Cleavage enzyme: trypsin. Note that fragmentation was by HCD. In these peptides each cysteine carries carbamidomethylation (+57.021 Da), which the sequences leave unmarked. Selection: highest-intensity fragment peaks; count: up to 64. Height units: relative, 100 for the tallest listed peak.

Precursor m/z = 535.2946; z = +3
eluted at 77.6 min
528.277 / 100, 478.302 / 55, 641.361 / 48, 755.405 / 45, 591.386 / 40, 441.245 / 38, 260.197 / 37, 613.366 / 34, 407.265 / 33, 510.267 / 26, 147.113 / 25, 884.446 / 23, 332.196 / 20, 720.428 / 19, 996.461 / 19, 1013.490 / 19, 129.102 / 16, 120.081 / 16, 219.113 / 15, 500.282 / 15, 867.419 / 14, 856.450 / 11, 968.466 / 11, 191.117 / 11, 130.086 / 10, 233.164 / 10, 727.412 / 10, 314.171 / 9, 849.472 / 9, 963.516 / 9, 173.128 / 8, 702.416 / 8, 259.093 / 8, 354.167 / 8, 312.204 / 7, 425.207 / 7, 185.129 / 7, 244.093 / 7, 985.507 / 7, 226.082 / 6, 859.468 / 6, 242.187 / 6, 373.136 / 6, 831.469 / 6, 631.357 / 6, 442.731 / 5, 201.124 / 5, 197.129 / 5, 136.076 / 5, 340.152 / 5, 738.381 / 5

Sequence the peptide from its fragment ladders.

Precursor neutral mass is 1602.862 Da (m/z 535.2946, charge state 3+).

Reading the y ions from the C-terminus, with water plus a proton (19.018) as the start:
y1 147.113: +128.095 = K
y2 260.197: +113.084 = L/I
y3 407.265: +147.068 = F
y4 478.302: +71.037 = A
y5 591.386: +113.084 = L/I
y6 720.428: +129.042 = E
y7 849.472: +129.044 = E
y8 963.516: +114.044 = N
End of the y ladder to MH+: 640.35 = a gap, left open

The b series is read from the N-terminus and starts from a proton (1.007):
b? 312.204: +311.197 = a gap, left open
b? 441.245: +129.041 = E
b? 528.277: +87.032 = S
b? 641.361: +113.084 = L/I
b? 755.405: +114.044 = N
b? 884.446: +129.041 = E
b? 1013.490: +129.044 = E

From these steps alone: [gap 311.197]ESLNEELAFLK. Each L may be isoleucine.

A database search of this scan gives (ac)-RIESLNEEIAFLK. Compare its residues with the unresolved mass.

311.197 Da is (ac)-RI, whose residues add up to 311.196.
The peptide's calculated mass is 1602.862 Da.

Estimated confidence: 99%
Matched peaks:
y1 +K: 147.113
y2 +L: 260.197
y3 +F: 407.265
y4 +A: 478.302
y5 +I: 591.386
y6 +E: 720.428
y7 +E: 849.472
y8 +N: 963.516
b2 +(ac)-RI: 312.204
b3 +E: 441.245
b4 +S: 528.277
b5 +L: 641.361
b6 +N: 755.405
b7 +E: 884.446
b7++: 442.731
b8 +E: 1013.490
y1-H2O: 129.102
y1-NH3: 130.086
y2-H2O: 242.187
y6-H2O: 702.416
b4-H2O: 510.267
b6-NH3: 738.381
b7-NH3: 867.419
b8-NH3: 996.461
a4: 500.282
a5: 613.366
a6: 727.412
a7: 856.450
int SL-CO: 173.128
int IA: 185.129
int AF-CO: 191.117
int SL: 201.124
int AF: 219.113
int NE-H2O: 226.082
int NE: 244.093
int EE: 259.093
int EIA: 314.171
int IAF: 332.196
int NEE: 373.136
Imm-F: 120.081